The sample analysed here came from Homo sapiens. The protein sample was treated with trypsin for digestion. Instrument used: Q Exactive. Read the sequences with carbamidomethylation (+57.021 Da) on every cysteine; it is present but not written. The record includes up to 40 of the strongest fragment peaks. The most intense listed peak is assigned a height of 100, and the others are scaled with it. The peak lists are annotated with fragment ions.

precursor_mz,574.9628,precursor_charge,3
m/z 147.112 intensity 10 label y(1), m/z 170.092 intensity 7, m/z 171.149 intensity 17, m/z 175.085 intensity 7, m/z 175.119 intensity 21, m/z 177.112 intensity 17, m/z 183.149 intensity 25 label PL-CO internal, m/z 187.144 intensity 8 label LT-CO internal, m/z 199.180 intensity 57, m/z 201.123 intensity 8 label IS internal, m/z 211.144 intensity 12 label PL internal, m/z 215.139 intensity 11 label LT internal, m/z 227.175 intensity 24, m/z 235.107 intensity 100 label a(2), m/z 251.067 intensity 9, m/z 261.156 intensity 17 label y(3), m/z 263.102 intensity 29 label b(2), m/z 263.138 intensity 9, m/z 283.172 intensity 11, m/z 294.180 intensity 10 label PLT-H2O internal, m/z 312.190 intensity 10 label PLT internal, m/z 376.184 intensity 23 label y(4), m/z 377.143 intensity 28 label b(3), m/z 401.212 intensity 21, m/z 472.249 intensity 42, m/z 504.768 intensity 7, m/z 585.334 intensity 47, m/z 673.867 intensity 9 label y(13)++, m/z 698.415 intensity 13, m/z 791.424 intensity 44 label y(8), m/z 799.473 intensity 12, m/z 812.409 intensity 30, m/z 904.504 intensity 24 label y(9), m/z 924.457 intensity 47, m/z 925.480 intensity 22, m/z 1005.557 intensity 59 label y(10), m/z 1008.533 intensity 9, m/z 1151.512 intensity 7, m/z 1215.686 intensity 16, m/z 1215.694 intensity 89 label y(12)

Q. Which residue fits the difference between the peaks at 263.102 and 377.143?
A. The match is asparagine (N): gap 114.041, residue mass 114.043.

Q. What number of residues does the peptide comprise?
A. The peptide has 16 residues.

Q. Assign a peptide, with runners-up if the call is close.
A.
#1 DFNMPLTISSLKDGGK [99%]

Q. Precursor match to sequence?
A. Theoretical m/z 574.9626; mass error +0.4 ppm.